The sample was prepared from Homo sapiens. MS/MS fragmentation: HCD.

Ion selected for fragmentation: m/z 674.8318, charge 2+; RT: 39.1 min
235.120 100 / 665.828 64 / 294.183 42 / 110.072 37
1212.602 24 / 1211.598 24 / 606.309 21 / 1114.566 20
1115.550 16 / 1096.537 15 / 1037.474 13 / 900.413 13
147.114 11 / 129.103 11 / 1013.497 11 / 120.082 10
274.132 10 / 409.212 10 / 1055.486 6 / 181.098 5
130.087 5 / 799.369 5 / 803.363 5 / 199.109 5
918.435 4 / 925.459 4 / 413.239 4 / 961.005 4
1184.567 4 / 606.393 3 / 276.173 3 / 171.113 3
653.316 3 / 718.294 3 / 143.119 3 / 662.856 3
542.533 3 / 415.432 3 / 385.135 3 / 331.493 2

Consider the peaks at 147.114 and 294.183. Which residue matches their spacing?
Delta = 147.069; match: phenylalanine (F) (residue mass 147.068).

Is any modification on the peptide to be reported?
No reportable modification.

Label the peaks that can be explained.
y(1) 147.11 | y(2) 294.18 | y(3) 409.21 | y(6) 799.37 | y(7) 900.41 | y(8) 1013.50 | y(10) 1211.60 | y(10)^2 606.31 | b(2) 235.12 | b(9) 1055.49 | y(1)-18 129.10 | y(1)-17 130.09 | y(2)-18 276.17 | y(9)-18 1096.54 | b(9)-18 1037.47 | precursor-18^2 665.83 | int PT-28 171.11 | int PT-18 181.10 | int PT 199.11 | int PTLT 413.24 | imm H 110.07 | imm F 120.08 | y(10) M+1 1212.60

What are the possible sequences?
HPTLTFNEDFK
How sure: 99%

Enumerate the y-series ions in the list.
y1, y2, y3, y6, y7, y8 and y10.

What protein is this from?
Sorting nexin-7 (SNX7, Q9UNH6), residues 131 to 141.

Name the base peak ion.
The signal at m/z 235.120 is annotated b(2): the first 2 residues (HP), charge 1+.